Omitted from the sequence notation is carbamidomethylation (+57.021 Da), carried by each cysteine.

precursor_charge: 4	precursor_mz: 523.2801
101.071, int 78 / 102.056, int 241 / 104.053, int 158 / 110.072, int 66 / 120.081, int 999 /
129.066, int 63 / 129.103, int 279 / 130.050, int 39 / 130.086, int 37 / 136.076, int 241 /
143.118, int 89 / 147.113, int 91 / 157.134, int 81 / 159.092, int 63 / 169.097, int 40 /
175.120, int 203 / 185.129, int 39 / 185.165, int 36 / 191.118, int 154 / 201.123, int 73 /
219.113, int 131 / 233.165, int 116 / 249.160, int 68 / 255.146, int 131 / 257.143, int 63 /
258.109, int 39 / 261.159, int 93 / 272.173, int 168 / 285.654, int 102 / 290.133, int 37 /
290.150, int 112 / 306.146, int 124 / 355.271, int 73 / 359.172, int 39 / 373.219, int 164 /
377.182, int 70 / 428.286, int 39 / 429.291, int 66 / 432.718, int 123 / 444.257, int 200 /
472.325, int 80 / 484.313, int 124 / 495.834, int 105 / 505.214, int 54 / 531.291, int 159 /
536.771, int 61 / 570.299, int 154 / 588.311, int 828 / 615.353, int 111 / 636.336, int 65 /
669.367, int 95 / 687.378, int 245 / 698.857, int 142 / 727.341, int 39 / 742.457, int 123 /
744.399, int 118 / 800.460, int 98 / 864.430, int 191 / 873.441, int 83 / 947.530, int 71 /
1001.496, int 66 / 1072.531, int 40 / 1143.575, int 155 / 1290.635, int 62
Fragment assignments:
175.120,y1 +R
272.173,y2 +P
373.219,y3 +T
444.257,y4 +A
531.291,y5 +S
588.311,y6 +G
687.378,y7 +V
800.460,y8 +L
947.530,y9 +F
355.271,b3 +KLL
484.313,b4 +E
615.353,b5 +M
744.399,b6 +E
873.441,b7 +E
1001.496,b8 +Q
1072.531,b9 +A
536.771,b9++
1143.575,b10 +A
1290.635,b11 +F
255.146,y2-NH3
257.143,y5-H2O++
570.299,y6-H2O
285.654,y6-H2O++
669.367,y7-H2O
191.118,int. AF-CO
219.113,int. AF
233.165,int. FL-CO
258.109,int. EQ
261.159,int. FL
290.150,int. AAF
101.071,imm Q
102.056,imm E
104.053,imm M
120.081,imm F
Assignment: KLLEMEEQAAFLVGSATPR, secure
Modified residues: none; Theoretical neutral mass: 2089.0878 Da; Mass error: +1.7 ppm; Order taken from the database: K1-L3

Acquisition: Biological source: Homo sapiens. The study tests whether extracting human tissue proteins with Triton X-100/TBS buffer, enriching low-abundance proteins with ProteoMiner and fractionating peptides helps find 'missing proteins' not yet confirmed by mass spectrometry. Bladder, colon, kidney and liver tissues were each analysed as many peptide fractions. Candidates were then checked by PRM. Digestion: trypsin. The fragments were produced by HCD.